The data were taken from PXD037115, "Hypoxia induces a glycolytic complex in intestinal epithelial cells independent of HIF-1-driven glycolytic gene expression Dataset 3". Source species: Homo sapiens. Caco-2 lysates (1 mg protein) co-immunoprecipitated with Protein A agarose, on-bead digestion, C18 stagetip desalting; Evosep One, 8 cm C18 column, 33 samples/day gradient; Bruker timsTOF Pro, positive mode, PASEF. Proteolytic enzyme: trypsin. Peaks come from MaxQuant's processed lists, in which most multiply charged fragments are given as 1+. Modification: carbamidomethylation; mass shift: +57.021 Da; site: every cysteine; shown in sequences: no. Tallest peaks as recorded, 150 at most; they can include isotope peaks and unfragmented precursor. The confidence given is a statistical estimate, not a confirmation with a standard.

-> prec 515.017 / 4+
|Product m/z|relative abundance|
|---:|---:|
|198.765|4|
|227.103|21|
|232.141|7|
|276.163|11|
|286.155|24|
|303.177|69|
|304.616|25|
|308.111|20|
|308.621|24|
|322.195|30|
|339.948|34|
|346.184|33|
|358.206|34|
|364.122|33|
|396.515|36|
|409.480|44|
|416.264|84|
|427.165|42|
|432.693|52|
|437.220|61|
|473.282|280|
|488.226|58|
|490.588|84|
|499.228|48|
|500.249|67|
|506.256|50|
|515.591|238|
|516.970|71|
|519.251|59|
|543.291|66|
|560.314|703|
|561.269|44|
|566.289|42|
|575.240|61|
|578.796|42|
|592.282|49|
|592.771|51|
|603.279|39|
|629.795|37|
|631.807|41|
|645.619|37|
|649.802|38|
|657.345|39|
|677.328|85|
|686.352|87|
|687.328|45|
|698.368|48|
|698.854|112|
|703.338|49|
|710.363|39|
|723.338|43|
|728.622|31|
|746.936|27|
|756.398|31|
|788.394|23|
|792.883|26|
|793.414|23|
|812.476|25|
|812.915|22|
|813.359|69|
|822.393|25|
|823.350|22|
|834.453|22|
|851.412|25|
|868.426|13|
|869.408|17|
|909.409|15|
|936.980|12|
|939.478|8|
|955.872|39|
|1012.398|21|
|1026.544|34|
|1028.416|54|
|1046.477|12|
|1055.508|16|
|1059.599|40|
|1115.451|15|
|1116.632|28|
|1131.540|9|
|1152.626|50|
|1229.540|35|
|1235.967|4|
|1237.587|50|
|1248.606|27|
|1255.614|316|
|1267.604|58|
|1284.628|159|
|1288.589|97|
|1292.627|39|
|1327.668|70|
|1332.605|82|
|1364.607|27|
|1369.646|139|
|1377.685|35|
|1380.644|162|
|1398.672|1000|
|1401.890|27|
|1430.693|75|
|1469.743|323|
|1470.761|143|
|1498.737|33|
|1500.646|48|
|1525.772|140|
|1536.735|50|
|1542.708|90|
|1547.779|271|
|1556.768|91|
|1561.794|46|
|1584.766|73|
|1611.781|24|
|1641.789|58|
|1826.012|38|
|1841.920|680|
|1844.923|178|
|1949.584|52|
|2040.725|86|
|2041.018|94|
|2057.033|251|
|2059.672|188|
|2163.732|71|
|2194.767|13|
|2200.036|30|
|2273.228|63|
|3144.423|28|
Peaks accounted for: 1398.672 b12; 560.314 y5; 1841.920 y16; 473.282 y4; 2057.033 precursor; 1380.644 b12-H2O; 1284.628 b11; 1556.768 a14; 686.352 precursor^3; 416.264 y3; 1584.766 b14; 303.177 y2; 543.291 y5-NH3; 1267.604 b11-NH3; 1641.789 b15; 499.228 y9^2; 657.345 y17^3; 756.398 y7-NH3; 322.195 b6-NH3^2; 792.883 b14^2; 286.155 y2-NH3
Call: SKFALITWIGENVSGLQR with a calcium ion in place of two protons (+37.947 Da); the site is not settled
Estimated confidence: 90%